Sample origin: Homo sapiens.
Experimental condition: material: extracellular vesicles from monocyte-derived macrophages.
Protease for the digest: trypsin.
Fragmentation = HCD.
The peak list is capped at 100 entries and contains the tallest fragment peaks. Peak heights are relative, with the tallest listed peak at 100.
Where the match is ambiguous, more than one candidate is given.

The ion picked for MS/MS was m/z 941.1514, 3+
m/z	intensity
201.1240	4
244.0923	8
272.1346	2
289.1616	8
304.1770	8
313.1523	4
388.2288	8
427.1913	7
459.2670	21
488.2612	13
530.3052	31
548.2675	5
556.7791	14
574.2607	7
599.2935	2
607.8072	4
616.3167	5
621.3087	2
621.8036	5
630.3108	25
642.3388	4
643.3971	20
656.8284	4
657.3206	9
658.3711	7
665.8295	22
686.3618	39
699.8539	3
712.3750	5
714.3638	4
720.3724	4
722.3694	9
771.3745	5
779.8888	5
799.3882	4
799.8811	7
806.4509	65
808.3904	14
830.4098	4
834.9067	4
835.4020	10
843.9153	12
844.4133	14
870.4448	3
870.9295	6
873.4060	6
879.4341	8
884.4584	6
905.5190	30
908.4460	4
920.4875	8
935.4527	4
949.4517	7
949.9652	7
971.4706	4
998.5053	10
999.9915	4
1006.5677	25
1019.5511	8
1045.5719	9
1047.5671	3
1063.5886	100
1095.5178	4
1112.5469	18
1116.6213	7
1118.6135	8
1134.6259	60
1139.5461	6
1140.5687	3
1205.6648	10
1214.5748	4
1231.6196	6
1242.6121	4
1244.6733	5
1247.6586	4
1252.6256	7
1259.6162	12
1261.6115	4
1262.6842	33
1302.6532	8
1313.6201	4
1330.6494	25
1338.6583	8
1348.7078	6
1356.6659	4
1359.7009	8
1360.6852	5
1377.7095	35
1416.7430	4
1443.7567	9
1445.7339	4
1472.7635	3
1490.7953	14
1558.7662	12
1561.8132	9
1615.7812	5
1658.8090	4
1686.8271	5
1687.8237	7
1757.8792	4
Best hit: RFPSPTPTNNFALDGAAGTVYLAAVNR via the M+1 peak [highly likely]
Modified residues: none | Molecular formula: C126H194N36O38 | Intensity explained: 80% | Cleavages seen: 20 of 26 | Species: Homo sapiens | Observed mass: 2820.432 Da (M+1 peak) | Order not shown by the fragments: R1-F2, P3-S4, P5-T6, P7-T8, Y21-L22, N26-R27
Peak identities: 201.1240 [internal TV], 244.0923 [internal DGA], 272.1346 [y(2)-NH3], 289.1616 [y(2)], 304.1770 [b(2)], 313.1523 [internal PTN], 388.2288 [y(3)], 427.1913 [internal PTNN], 459.2670 [y(4)], 488.2612 [b(4)], 530.3052 [y(5)], 548.2675 [b(10)-NH3 2+], 556.7791 [b(10) 2+], 574.2607 [internal PTNNF], 621.3087 [b(11)-H2O 2+], 621.8036 [b(11)-NH3 2+], 630.3108 [b(11) 2+], 656.8284 [b(12)-H2O 2+], 657.3206 [b(12)-NH3 2+], 658.3711 [a(6)], 665.8295 [b(12) 2+], 686.3618 [b(6)], 722.3694 [b(13) 2+], 771.3745 [b(14)-NH3 2+], 779.8888 [b(14) 2+], 799.3882 [b(15)-H2O 2+], 799.8811 [b(15)-NH3 2+], 806.4509 [y(7)], 808.3904 [b(15) 2+], 834.9067 [b(16)-H2O 2+], 835.4020 [b(16)-NH3 2+], 843.9153 [b(16) 2+], 844.4133 [b(16) 2+ M+1], 879.4341 [b(17) 2+], 884.4584 [b(8)], 905.5190 [y(8)], 998.5053 [b(9)], 1006.5677 [y(9)], 1045.5719 [y(10)-H2O], 1063.5886 [y(10)], 1095.5178 [b(10)-NH3], 1112.5469 [b(10)], 1116.6213 [y(11)-H2O], 1134.6259 [y(11)], 1205.6648 [y(12)], 1231.6196 [a(11)], 1244.6733 [y(13)-H2O], 1259.6162 [b(11)], 1262.6842 [y(13)], 1302.6532 [a(12)], 1313.6201 [b(12)-NH3], 1330.6494 [b(12)], 1359.7009 [y(14)-H2O], 1360.6852 [y(14)-NH3], 1377.7095 [y(14)], 1490.7953 [y(15)], 1558.7662 [b(14)], 1615.7812 [b(15)], 1686.8271 [b(16)], 1687.8237 [b(16) M+1]